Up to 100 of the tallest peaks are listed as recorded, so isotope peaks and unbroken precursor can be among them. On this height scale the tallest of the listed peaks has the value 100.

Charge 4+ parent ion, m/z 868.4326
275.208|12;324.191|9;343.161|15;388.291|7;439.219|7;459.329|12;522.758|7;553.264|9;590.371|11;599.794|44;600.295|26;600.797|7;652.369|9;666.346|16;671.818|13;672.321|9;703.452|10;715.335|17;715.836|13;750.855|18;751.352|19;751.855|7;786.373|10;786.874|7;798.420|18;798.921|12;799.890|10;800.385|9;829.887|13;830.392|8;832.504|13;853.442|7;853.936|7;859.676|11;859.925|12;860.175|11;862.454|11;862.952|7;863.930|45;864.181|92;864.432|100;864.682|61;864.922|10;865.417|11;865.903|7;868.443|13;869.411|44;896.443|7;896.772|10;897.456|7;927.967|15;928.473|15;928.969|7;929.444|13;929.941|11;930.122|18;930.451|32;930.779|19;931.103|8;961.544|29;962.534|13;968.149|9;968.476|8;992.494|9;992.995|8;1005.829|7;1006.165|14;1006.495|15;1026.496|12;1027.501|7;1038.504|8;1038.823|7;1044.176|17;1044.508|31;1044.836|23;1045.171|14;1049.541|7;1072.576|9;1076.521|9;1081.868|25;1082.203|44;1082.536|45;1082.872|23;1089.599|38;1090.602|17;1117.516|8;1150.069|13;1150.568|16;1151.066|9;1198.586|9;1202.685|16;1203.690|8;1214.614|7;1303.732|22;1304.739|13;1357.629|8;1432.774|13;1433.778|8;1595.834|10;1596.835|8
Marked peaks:
275.208  y2
324.191  b3-NH3
343.161  internal LDN
388.291  y3
439.219  b4-NH3
459.329  y4
553.264  b5-NH3
590.371  y5
652.369  y11²⁺
666.346  b6-NH3
703.452  y6
798.420  y13²⁺
798.921  y13²⁺ isotope
799.890  b14-H2O²⁺
800.385  b14-H2O²⁺ isotope
832.504  y7
853.442  y14-H2O²⁺
853.936  y14-H2O²⁺ isotope
862.454  y14²⁺
862.952  y14²⁺ isotope
863.930  p-H2O⁴⁺
864.181  p-NH3⁴⁺
864.432  p-NH3⁴⁺ isotope
864.682  p-NH3⁴⁺ 2nd isotope
865.903  b15-NH3²⁺
896.443  y22³⁺
896.772  y22³⁺ isotope
927.967  y15²⁺
928.473  y15²⁺ isotope
928.969  y15²⁺ 2nd isotope
929.444  b16-H2O²⁺
929.941  b16-H2O²⁺ isotope
930.122  y23³⁺
930.451  y23³⁺ isotope
930.779  y23³⁺ 2nd isotope
961.544  y8
992.494  y16²⁺
992.995  y16²⁺ isotope
1005.829  y25³⁺
1006.165  y25³⁺ isotope
1006.495  y25³⁺ 2nd isotope
1026.496  b9-H2O
1027.501  b9-H2O isotope
1044.176  y26³⁺
1044.508  y26³⁺ isotope
1044.836  y26³⁺ 2nd isotope
1045.171  y26³⁺ 3rd isotope
1072.576  y9-NH3
1081.868  y27³⁺
1082.203  y27³⁺ isotope
1082.536  y27³⁺ 2nd isotope
1082.872  y27³⁺ 3rd isotope
1089.599  y9
1090.602  y9 isotope
1150.069  y19²⁺
1150.568  y19²⁺ isotope
1151.066  y19²⁺ 2nd isotope
1202.685  y10
1203.690  y10 isotope
1303.732  y11
1304.739  y11 isotope
1357.629  b12-NH3
1432.774  y12
1433.778  y12 isotope
1595.834  y13
1596.835  y13 isotope
First choice: QVLDNLTMEKSDLEMQYETLQEELMALKK 0.99
Chemical formula: C149H248N36O52S3 | Calculated mass: 3469.7030 Da | Share of listed intensity explained: 74% | Source protein: Keratin, type I cytoskeletal 9 (KRT9, P35527) | Location: 262-290 | Protein's organism: Homo sapiens | Order not fixed by the main ion series: Q1-V2, N5-L6, M8-K10, S11-L13

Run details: Sample: Homo sapiens. Conditions of this sample: strain: HEK293T; material: cells; genotype: FLAG-KAP1 overexpression. Digest: trypsin. The mass spectrometer used was Q Exactive, with HCD as the fragmentation method.